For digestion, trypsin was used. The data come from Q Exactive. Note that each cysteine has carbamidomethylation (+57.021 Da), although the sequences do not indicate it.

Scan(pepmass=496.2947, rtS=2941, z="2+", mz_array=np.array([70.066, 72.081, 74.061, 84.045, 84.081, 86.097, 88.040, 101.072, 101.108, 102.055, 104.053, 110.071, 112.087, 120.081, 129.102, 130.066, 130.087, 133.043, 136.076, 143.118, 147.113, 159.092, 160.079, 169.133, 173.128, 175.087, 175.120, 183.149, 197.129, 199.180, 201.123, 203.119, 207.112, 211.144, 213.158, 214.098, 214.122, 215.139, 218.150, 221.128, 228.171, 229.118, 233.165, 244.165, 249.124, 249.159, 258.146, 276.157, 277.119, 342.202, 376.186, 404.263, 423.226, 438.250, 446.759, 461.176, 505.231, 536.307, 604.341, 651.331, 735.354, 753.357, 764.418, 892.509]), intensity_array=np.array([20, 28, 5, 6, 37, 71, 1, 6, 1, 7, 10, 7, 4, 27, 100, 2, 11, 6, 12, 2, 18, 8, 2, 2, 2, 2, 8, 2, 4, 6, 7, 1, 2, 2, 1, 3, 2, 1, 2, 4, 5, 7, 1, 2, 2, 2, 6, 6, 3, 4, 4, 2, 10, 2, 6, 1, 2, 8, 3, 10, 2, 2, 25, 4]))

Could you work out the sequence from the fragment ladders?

The precursor's neutral mass is 990.575 Da, given m/z 496.2947 and charge 2+.

The y series is read from the C-terminus and starts from water plus a proton (19.018):
y1 147.113: +128.095 = K
y2 276.157: +129.044 = E
y3 423.226: +147.069 = F
y4 536.307: +113.081 = L/I
y5 651.331: +115.024 = D
y6 764.418: +113.087 = L/I
y7 892.509: +128.091 = K
Subtracting the last y ion from MH+: 99.07 = V

Result: VKIDIFEK, 990.575 Da (calculated). Telling L from I takes more than these masses.

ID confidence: almost certain
Fragment annotation:
* 72.081 = V immonium
* 84.045 = E-H2O immonium
* 84.081 = K-NH3 immonium
* 86.097 = L/I immonium
* 88.040 = D immonium
* 101.108 = K immonium
* 102.055 = E immonium
* 120.081 = F immonium
* 129.102 = y1-H2O
* 130.087 = y1-NH3
* 147.113 = y1
* 201.123 = int. ID-CO
* 211.144 = b2-NH3
* 228.171 = b2
* 229.118 = int. ID
* 249.124 = int. FE-CO
* 258.146 = y2-H2O
* 276.157 = y2
* 277.119 = int. FE
* 342.202 = int. IDI
* 376.186 = int. DIF
* 423.226 = y3
* 438.250 = y7-NH3++
* 446.759 = y7++
* 505.231 = int. DIFE
* 536.307 = y4
* 651.331 = y5
* 764.418 = y6
* 892.509 = y7